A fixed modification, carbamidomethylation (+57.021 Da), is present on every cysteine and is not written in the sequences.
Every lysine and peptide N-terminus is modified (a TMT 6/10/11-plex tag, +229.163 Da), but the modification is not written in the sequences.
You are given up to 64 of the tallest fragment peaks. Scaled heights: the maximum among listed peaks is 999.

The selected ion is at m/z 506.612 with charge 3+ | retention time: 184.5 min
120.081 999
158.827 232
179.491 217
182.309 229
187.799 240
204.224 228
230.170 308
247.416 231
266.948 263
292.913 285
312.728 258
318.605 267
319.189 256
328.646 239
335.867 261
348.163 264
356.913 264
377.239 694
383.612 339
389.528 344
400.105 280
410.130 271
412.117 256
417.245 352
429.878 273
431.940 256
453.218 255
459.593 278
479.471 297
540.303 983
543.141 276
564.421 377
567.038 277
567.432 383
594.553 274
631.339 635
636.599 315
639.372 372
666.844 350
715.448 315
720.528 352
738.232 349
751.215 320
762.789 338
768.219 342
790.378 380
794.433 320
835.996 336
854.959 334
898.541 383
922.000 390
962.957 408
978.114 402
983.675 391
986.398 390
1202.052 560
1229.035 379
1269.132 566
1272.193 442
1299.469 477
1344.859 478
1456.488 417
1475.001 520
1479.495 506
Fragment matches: 120.081: immonium F | 230.170: whole tag | 377.239: b1 | 417.245: y3 | 540.303: b2 | 631.339: y5 | 639.372: b3
Call: FYVTFVDLER (0.95)
Monoisotopic mass: 1516.8129 Da; Bond coverage: 5 of 9; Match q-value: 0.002; Order taken from the database: T4-F5, V6-D7, L8-R10

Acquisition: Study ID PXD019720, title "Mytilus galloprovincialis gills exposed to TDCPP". Sample: Mytilus galloprovincialis. The enzyme used for digestion was trypsin. The instrument used was LTQ Orbitrap Elite.